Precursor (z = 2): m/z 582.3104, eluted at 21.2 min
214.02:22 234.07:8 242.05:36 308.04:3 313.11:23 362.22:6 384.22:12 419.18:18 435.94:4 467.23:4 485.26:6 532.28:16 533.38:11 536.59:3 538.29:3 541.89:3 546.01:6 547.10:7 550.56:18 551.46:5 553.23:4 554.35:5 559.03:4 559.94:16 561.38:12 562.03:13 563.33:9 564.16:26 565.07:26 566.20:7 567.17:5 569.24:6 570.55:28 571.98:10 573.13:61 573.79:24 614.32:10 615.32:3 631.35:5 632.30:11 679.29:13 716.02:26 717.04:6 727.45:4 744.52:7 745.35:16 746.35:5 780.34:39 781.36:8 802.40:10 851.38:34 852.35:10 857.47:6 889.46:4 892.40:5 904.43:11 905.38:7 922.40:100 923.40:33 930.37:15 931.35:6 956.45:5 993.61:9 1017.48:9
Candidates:
1. [+57.0215]-IAAATM[+15.9949]LGQSK 0.85
Intensity explained: 62%; Taxon: Mycobacterium tuberculosis; Measured neutral mass: 1162.606 Da
Annotated peaks: 214.02 (a2+); 234.07 (y2+); 242.05 (b2+); 313.11 (b3+); 362.22 (y3+); 384.22 (b4+); 419.18 (y4+); 467.23 (b5-H2O+); 485.26 (b5+); 532.28 (y5+); 573.13 (precursor-H2O++); 614.32 (b6-H2O+); 615.32 (b6-H2O+ M+1); 632.30 (b6+); 679.29 (y6+); 727.45 (b7-H2O+); 745.35 (b7+); 746.35 (b7+ M+1); 780.34 (y7+); 781.36 (y7+ M+1); 802.40 (b8+); 851.38 (y8+); 852.35 (y8+ M+1); 904.43 (y9-H2O+); 922.40 (y9+); 923.40 (y9+ M+1); 930.37 (b9+); 931.35 (b9+ M+1); 1017.48 (b10+)

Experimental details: Source organism: Mycobacterium tuberculosis variant bovis BCG. Experimental condition: strain: BCG; material: membrane vesicles; extract: SDS-PAGE in-gel tryptic digest. Proteolytic enzyme: trypsin. MS used: LTQ Orbitrap Velos Pro. MS2 resolution: low (0.5 m/z tolerance).